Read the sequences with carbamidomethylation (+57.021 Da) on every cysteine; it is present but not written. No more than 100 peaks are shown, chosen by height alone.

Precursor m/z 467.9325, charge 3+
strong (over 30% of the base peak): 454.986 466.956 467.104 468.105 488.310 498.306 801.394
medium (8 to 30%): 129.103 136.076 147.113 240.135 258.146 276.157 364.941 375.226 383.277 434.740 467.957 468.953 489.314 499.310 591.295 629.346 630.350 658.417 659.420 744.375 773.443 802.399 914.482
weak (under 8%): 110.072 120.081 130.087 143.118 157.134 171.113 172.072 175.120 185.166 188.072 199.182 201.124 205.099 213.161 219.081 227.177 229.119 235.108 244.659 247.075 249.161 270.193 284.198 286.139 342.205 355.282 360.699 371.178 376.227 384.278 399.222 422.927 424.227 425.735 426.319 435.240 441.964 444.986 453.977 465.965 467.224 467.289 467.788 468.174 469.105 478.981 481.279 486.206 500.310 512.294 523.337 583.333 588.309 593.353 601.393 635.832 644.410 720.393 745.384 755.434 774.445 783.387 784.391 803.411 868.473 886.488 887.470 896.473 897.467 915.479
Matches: {"RLLDMDGIIVEK": "99%"}
Modifications: none; Elemental formula: C61H108N16O19S; Monoisotopic mass: 1400.7697 Da; Matched intensity: 59%; Bonds covered: 10 of 11; Neutral mass: 1400.776 Da
Labelled peaks:
y1: 147.113
y2: 276.157
y3: 375.226
y4: 488.310
y4++: 244.659
y5: 601.393
y6: 658.417
y7: 773.443
b2: 270.193
b3: 383.277
b4: 498.306
b5: 629.346
b6: 744.375
b7: 801.394
b8: 914.482
y1-H2O: 129.103
y1-NH3: 130.087
y2-H2O: 258.146
y7-H2O: 755.434
b4-NH3: 481.279
b7-H2O: 783.387
b8-H2O: 896.473
a3: 355.282
a8: 886.488
internal-GI-CO: 143.118
internal-GI: 171.113
internal-IV-CO: 185.166
internal-LL-CO: 199.182
internal-LD-CO: 201.124
internal-IV: 213.161
internal-DM-CO: 219.081
internal-LL: 227.177
internal-LD: 229.119
internal-DM: 247.075
internal-GII: 284.198
internal-DGI: 286.139
internal-LLD: 342.205
internal-DGII: 399.222
y3 iso1: 376.227
b3 iso1: 384.278
y4 iso1: 489.314
b4 iso1: 499.310
b4 iso2: 500.310
b5 iso1: 630.350
y6 iso1: 659.420
b6 iso1: 745.384
y7 iso1: 774.445
b7-H2O iso1: 784.391
b7 iso1: 802.399
b8 iso1: 915.479

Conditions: The analysed material came from Homo sapiens. Ions fragmented via HCD.